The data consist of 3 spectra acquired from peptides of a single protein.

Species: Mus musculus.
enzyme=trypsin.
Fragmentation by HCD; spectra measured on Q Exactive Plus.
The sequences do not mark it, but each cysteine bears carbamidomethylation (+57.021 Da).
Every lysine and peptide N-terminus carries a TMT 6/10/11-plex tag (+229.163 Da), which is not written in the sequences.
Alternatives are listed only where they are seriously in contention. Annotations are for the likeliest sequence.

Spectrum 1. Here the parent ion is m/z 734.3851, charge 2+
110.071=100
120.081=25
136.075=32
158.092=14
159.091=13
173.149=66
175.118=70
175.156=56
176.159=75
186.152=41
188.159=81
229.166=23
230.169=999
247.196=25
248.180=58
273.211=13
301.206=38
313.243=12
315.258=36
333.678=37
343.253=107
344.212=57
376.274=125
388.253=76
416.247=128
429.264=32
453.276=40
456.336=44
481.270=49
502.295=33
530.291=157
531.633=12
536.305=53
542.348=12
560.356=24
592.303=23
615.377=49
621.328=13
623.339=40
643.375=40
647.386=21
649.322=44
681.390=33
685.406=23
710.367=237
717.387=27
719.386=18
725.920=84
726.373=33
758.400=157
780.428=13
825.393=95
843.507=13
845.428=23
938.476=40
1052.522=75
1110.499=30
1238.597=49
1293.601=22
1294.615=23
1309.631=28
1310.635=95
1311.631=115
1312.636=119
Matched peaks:
376.274: y1 +K
536.305: y2 +C
623.339: y3 +S
710.367: y4 +S
825.393: y5 +D
938.476: y6 +I
1052.522: y7 +N
416.247: b1 +W
530.291: b2 +N
643.375: b3 +I
758.400: b4 +D
845.428: b5 +S
388.253: a1
502.295: a2
615.377: a3
159.091: imm. W
230.169: tag ion
Putative IDs:
- WNIDSSCK | 99%

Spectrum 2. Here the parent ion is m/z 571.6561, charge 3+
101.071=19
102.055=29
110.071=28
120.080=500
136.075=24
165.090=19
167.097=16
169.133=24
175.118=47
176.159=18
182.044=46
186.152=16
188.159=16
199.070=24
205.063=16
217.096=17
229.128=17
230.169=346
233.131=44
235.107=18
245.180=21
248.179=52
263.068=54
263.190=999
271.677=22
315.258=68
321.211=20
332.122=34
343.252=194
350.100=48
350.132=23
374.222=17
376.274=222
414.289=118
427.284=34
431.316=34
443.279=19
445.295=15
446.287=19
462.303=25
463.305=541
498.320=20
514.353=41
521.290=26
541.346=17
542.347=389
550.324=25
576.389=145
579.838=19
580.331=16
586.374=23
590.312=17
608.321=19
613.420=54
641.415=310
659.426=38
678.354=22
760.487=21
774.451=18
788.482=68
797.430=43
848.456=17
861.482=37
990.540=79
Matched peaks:
376.274: y1 +K
463.305: y2 +S
576.389: y3 +I
343.252: b1 +L
414.289: b2 +A
542.347: b3 +Q
641.415: b4 +V
788.482: b5 +F
990.540: b7 +SD
445.295: y2-H2O
659.426: y4-CH4SO
774.451: y5-CH4SO
861.482: y6-CH4SO
315.258: a1
514.353: a3
613.420: a4
760.487: a5
550.324: precursor-CH4SO+++
217.096: int FS-H2O
235.107: int FS
263.068: int DM[+15.9949]
332.122: int FSD-H2O
350.100: int SDM[+15.9949]
350.132: int FSD
101.071: imm. Q
120.080: imm. F
230.169: tag ion
Putative IDs:
- LAQVFSDM[+15.9949]ISK | 99%

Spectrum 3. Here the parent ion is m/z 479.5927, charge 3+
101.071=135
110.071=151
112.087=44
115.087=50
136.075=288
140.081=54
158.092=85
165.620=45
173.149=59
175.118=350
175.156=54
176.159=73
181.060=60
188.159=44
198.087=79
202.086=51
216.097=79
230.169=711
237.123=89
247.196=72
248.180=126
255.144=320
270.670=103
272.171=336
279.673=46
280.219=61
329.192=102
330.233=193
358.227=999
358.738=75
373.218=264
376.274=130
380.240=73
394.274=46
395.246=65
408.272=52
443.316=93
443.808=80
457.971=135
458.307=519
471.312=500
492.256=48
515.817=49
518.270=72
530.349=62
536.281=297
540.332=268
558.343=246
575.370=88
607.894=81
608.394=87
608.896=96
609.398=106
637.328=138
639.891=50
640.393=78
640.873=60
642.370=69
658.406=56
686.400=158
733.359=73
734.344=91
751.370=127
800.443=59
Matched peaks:
175.118: y1 +R
272.171: y2 +P
373.218: y3 +T
536.281: y4 +Y
637.328: y5 +T
751.370: y6 +N
358.227: b1 +Q
471.312: b2 +L
558.343: b3 +S
686.400: b4 +Q
800.443: b5 +N
158.092: y1-NH3
255.144: y2-NH3
518.270: y4-H2O
733.359: y6-H2O
734.344: y6-NH3
540.332: b3-H2O
330.233: a1
443.316: a2
530.349: a3
658.406: a4
198.087: int SQ-H2O
216.097: int SQ
101.071: imm. Q
112.087: imm. R-NH3
136.075: imm. Y
230.169: tag ion
Putative IDs:
- QLSQNTYTPR | 99%

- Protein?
  Transferrin receptor protein 1 (Tfrc, Q62351).

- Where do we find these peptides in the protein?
  QLSQNTYTPR (148-157), WNIDSSCK (359-366), LAQVFSDMISK (432-442).

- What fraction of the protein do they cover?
  The coverage comes to 29 of 763 residues, or 4%.